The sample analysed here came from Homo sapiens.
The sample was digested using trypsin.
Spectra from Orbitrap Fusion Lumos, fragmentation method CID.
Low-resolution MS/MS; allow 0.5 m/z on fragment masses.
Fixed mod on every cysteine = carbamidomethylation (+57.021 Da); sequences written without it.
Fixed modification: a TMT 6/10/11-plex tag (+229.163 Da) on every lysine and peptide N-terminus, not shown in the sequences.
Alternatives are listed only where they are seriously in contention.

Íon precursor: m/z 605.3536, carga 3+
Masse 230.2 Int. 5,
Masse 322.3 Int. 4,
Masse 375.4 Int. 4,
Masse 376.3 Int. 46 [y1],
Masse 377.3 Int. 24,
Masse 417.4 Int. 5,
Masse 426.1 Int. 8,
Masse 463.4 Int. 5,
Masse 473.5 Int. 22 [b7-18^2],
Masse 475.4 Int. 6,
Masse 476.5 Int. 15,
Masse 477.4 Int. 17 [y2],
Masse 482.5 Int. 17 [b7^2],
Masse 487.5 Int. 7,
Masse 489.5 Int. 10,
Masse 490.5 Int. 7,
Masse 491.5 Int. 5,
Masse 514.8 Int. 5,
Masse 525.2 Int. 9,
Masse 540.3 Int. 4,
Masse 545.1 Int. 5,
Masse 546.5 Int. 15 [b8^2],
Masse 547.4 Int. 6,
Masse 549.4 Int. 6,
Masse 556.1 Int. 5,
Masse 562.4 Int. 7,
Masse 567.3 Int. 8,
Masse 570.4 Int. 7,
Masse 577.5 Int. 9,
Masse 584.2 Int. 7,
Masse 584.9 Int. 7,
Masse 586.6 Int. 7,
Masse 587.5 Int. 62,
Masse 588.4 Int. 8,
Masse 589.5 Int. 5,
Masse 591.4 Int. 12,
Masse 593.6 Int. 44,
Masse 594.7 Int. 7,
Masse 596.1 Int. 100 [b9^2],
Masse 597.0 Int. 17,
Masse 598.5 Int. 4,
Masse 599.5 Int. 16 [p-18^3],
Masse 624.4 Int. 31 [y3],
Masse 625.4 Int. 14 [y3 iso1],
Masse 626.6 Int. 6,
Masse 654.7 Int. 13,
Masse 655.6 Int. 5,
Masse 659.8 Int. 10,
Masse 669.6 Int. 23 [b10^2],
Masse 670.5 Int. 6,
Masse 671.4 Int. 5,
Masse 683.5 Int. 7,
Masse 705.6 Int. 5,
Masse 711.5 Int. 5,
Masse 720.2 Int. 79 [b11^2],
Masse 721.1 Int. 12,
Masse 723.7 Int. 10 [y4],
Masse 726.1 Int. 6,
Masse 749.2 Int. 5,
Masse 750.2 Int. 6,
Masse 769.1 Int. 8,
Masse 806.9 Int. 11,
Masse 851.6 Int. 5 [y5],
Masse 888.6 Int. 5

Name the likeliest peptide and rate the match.
1. SLDGFTIQVFTK (99%)

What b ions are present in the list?
b7, b8, b9, b10 and b11.

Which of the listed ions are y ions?
y1, y2, y3, y4 and y5.

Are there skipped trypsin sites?
There are none.